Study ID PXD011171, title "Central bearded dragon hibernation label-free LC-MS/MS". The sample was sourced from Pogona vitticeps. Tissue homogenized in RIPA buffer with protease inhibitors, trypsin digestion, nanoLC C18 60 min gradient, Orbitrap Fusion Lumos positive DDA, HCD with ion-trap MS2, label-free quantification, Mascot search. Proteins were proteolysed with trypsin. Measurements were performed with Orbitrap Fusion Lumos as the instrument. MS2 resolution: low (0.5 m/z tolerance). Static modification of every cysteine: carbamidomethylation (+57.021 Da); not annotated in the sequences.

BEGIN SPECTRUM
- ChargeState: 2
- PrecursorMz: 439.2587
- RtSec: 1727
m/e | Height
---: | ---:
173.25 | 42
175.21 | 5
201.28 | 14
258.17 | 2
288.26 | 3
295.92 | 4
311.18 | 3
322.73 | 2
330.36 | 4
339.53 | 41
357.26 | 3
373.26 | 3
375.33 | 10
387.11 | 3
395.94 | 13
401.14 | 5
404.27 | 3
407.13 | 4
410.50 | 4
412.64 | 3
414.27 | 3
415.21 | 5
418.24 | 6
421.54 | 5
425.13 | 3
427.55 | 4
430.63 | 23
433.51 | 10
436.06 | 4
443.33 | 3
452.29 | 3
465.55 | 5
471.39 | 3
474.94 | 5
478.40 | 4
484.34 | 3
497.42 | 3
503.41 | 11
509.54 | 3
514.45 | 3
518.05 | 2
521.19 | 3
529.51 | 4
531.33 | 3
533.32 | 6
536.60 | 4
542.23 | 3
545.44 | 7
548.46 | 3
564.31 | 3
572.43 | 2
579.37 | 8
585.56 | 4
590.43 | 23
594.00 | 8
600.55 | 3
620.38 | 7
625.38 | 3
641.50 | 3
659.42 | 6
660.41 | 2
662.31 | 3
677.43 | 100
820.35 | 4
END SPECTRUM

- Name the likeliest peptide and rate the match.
  SLSSKTVR (99%)

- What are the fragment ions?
  m/z 173.25: a2
m/z 175.21: y1
m/z 201.28: b2
m/z 288.26: b3
m/z 339.53: y6++
m/z 375.33: y3
m/z 395.94: y7++
m/z 430.63: precursor-H2O++
m/z 503.41: y4 or b5
m/z 572.43: y5-H2O
m/z 590.43: y5
m/z 659.42: y6-H2O
m/z 677.43: y6

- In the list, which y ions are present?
  y1, y3, y5, y6 and y7.